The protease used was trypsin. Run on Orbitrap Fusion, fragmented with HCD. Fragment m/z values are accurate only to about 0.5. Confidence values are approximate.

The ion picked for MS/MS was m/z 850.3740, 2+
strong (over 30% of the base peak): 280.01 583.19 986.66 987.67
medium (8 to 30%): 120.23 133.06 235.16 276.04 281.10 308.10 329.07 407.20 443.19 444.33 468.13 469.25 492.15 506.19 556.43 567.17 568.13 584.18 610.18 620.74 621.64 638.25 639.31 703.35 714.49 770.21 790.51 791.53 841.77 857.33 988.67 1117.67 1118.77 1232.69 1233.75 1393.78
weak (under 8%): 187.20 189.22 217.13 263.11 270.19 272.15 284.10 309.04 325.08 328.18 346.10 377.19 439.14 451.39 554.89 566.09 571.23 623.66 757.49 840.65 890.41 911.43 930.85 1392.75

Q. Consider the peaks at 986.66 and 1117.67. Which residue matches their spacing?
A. The difference is 131.01, which corresponds to methionine (M), residue mass 131.04.

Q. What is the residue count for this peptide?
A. Residues: 14.

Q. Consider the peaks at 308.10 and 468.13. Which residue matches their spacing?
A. Between the peaks lies a gap of 160.03, matching cysteine (C) with carbamidomethylation, for which the residue mass is 160.03.

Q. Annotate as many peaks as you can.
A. 272.15 (y2 +PR), 329.07 (y3 +G), 443.19 (y4 +N), 556.43 (y5 +L), 703.35 (y6 +F), 790.51 (y7 +S), 986.66 (y9 +PV), 1117.67 (y10 +M), 1232.69 (y11 +D), 1392.75 (y12 +C(+57.02)), 308.10 (b2 +C(+57.02)F), 468.13 (b3 +C(+57.02)), 583.19 (b4 +D), 133.06 (a1), 280.01 (a2), 120.23 (F immonium), 791.53 (y7 isotope)

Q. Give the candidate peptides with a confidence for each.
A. C(+57.02)FC(+57.02)DMPVSFLNGPR
Confidence in the match: 99%